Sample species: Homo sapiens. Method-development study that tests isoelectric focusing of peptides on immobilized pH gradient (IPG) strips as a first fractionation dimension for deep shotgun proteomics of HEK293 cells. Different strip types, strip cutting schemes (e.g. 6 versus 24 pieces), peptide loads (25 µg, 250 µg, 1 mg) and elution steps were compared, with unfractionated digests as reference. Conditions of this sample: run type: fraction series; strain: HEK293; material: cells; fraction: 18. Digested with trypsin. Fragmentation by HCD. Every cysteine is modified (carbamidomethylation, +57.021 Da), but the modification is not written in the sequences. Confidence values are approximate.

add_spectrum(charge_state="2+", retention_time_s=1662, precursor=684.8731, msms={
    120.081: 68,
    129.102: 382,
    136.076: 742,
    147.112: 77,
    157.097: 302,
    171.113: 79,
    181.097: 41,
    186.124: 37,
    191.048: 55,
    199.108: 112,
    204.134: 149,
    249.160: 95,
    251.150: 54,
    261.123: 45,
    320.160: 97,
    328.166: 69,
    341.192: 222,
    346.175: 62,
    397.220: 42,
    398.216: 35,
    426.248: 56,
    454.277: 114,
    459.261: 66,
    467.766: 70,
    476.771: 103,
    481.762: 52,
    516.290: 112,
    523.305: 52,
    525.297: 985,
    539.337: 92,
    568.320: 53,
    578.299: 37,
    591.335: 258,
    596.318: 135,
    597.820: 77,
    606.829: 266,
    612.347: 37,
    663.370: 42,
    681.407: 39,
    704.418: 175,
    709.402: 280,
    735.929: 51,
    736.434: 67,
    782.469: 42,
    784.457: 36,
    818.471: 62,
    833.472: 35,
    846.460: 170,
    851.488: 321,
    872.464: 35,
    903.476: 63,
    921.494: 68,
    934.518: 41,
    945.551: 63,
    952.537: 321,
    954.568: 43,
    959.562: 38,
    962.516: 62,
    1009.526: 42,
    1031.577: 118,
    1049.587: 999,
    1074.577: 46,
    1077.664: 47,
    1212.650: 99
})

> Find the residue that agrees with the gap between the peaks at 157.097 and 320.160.
For a gap of 163.063, the match is tyrosine (Y), with residue mass 163.063.

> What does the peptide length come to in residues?
It contains 11 residues.

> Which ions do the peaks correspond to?
147.112	y1 +K
204.134	y2 +G
341.192	y3 +H
454.277	y4 +L
591.335	y5 +H
704.418	y6 +L
851.488	y7 +F
426.248	y7²⁺
952.537	y8 +T
476.771	y8²⁺
1049.587	y9 +P
525.297	y9²⁺
1212.650	y10 +Y
606.829	y10²⁺
157.097	b1 +(carb)-I
320.160	b2 +Y
186.124	y2-H2O
934.518	y8-H2O
467.766	y8-H2O²⁺
1031.577	y9-H2O
516.290	y9-H2O²⁺
597.820	y10-H2O²⁺
129.102	a1
171.113	internal-PT-CO
181.097	internal-PT-H2O
199.108	internal-PT
251.150	internal-LH
261.123	internal-YP
328.166	internal-PTF-H2O
346.175	internal-PTF
398.216	internal-FLH
459.261	internal-PTFL
596.318	internal-PTFLH
709.402	internal-PTFLHL
120.081	immonium F
136.076	immonium Y

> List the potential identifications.
(carb)-IYPTFLHLHGK
Est. probability: 0.99

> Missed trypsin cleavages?
The peptide contains none.

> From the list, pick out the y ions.
y1, y2, y3, y4, y5, y6, y7, y8, y9 and y10.